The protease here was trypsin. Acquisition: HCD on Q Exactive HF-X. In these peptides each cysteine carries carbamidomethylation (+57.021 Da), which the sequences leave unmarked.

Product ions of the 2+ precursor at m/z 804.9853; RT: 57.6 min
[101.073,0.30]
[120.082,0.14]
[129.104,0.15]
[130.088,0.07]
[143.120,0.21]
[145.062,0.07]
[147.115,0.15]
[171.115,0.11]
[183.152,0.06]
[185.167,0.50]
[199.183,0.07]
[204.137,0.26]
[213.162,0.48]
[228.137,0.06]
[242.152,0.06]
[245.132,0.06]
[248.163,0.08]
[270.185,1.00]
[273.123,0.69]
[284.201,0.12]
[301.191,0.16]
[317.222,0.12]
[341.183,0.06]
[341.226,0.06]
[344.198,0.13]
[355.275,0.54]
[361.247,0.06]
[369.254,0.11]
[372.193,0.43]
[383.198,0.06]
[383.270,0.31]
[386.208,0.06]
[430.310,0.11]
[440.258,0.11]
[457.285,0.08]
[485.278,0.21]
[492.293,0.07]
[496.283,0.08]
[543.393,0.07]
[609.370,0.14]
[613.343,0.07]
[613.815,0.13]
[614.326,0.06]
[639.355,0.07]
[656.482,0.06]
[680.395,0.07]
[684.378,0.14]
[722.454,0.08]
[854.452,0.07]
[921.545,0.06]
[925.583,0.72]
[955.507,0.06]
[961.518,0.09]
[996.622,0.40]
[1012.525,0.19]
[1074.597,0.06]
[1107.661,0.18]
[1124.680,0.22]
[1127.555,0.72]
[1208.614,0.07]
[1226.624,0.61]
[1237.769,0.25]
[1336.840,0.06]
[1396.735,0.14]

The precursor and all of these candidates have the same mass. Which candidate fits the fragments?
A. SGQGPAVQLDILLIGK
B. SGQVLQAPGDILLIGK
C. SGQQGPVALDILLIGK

The answer is B, SGQVLQAPGDILLIGK. Matching b and y ions: 9 for A, 16 for B and 9 for C.

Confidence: very likely, 90%
Identified fragments: 101.073 -> immonium Q | 129.104 -> y1-H2O | 130.088 -> y1-NH3 | 145.062 -> b2 | 147.115 -> y1 | 204.137 -> y2 | 273.123 -> b3 | 284.201 -> int(LIG) | 317.222 -> y3 | 344.198 -> a4 | 372.193 -> b4 | 383.198 -> int(PGDI) | 430.310 -> y4 | 457.285 -> a5 | 485.278 -> b5 | 496.283 -> int(PGDIL) | 543.393 -> y5 | 609.370 -> int(PGDILL) | 613.343 -> b6 | 656.482 -> y6 | 684.378 -> b7 | 925.583 -> y9 | 996.622 -> y10 | 1107.661 -> y11-NH3 | 1124.680 -> y11 | 1237.769 -> y12 | 1336.840 -> y13